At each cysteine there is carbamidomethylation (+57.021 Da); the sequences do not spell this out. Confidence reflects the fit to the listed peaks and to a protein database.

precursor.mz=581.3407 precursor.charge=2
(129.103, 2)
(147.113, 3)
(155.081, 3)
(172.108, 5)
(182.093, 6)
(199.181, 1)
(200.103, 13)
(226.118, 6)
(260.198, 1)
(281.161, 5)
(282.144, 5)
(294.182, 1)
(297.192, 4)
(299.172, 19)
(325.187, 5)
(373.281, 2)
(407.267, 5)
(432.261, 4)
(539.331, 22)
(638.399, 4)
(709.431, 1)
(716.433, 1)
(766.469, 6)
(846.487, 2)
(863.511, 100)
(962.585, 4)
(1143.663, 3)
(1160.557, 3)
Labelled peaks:
* 539.33 = y5+
* 638.40 = y6+
* 709.43 = y7+
* 863.51 = y9+
* 432.26 = y9++
* 962.59 = y10+
* 200.10 = b2+
* 299.17 = b3+
* 846.49 = y9-NH3+
* 182.09 = b2-H2O+
* 281.16 = b3-H2O+
* 282.14 = b3-NH3+
* 172.11 = a2+
* 155.08 = internal-PG
* 226.12 = internal-PGA
* 325.19 = internal-AVPG
Match: QAVPGAVPAPVR
Chance of being right: 99%
Elemental formula: C52H88N16O14
Mass error: +0.2 ppm
Intensity explained: 86%
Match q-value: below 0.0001
Protein: Uncharacterized protein LOC113498483 isoform X4 (LOC113498483, A0A7E5W1A3)
Organism: Trichoplusia ni
Precursor neutral mass: 1160.667 Da
Order taken from the database: Q1-A2, P4-G5, P8-R12

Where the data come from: Organisms in this study: Spodoptera frugiperda and Trichoplusia ni. The sample: strain: High Five; material: cells; extract: tryptic peptides, high pH reversed-phase prefractionated; method: MaxQuant Andromeda peak list, HCD FTMS. The proteins had been digested by trypsin. Charge deconvolution was applied to those fragments whose charge was readable.